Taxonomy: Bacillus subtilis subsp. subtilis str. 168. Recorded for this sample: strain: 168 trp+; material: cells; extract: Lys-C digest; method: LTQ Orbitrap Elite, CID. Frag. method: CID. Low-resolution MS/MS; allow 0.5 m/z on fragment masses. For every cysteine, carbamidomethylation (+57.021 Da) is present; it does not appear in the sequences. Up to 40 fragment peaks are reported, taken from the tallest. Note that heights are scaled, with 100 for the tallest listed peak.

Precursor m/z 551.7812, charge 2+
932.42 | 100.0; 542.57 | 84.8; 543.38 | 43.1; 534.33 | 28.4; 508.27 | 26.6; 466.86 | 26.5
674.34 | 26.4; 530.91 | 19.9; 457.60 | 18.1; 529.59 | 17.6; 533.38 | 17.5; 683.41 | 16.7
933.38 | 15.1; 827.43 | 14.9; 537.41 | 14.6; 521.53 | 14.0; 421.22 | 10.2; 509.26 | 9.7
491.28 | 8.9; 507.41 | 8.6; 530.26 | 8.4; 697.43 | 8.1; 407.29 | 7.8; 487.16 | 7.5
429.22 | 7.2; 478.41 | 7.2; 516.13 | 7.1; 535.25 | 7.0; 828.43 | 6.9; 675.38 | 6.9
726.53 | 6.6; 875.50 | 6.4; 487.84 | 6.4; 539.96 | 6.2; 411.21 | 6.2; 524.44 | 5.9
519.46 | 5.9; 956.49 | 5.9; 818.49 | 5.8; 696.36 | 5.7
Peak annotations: 932.42 = y10 | 542.57 = prec-H2O(2+) | 508.27 = b7-H2O | 466.86 = y10(2+) | 674.34 = y6 | 933.38 = y10 iso1 | 827.43 = b10 | 509.26 = b7-H2O iso1 | 507.41 = y11-H2O(2+) | 407.29 = y3 | 429.22 = b6 | 828.43 = b10 iso1 | 675.38 = y6 iso1 | 875.50 = y9 | 411.21 = b6-H2O | 956.49 = b11 | 818.49 = y8 | 696.36 = b9
Peptide call: AVGGGSPVAMEK
Reliability: 99%
Competing matches: none
Modified residues: none | Chemical formula: C46H79N13O16S | Calculated mass: 1101.5488 Da | Precursor mass error: -0.9 ppm | Backbone bonds with an ion: 7 of 11 | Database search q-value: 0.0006 | Order taken from the database: A1-V2, G5-S6, P7-A9